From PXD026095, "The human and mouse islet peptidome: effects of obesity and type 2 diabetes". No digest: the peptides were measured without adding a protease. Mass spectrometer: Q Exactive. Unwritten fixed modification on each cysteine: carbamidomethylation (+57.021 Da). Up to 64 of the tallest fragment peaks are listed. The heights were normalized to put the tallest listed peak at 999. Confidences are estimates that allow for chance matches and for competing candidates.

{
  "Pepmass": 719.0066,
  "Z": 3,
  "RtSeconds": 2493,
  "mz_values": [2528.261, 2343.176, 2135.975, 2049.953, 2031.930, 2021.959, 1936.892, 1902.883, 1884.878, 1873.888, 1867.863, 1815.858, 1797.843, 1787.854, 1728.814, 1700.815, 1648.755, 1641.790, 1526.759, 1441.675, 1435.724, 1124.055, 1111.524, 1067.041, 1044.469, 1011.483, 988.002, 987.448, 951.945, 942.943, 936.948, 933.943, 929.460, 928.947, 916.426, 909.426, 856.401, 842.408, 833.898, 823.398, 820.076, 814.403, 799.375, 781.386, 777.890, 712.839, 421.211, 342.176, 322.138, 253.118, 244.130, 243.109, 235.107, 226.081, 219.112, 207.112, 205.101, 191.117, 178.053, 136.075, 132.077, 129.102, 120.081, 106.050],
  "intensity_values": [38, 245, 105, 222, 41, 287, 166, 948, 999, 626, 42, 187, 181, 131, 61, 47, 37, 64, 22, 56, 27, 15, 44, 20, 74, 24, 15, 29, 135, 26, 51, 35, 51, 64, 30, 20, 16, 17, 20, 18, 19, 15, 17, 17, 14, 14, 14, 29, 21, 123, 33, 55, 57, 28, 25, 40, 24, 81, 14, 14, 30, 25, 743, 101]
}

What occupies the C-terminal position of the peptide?
S = serine.

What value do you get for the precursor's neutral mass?
Evaluating 3 × (m/z − 1.00728) gives 2153.998 Da.

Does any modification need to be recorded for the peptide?
No, nothing to report.

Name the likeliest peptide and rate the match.
AFSSRSYTSGPGSRISSSSFS
Reliability: 0.99

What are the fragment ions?
106.050: y1
120.081: imm. F
136.075: imm. Y
191.117: a2
219.112: b2
235.107: y2-H2O
253.118: y2
322.138: y3-H2O
777.890: b15(2+)
799.375: b7
856.401: b17-NH3(2+)
916.426: y18-H2O(2+)
942.943: b19-H2O(2+)
951.945: b19(2+)
987.448: b9
1044.469: b10
1111.524: y11
1441.675: b14
1641.790: b16
1728.814: b17
1787.854: a18
1797.843: b18-H2O
1815.858: b18
1884.878: b19-H2O
1902.883: b19
1936.892: y19
2021.959: a20
2031.930: b20-H2O
2049.953: b20

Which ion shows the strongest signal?
m/z 1884.878 represents b19-H2O, namely the first 19 residues (AFSSRSYTSGPGSRISSSS), charge 1+ after loss of water.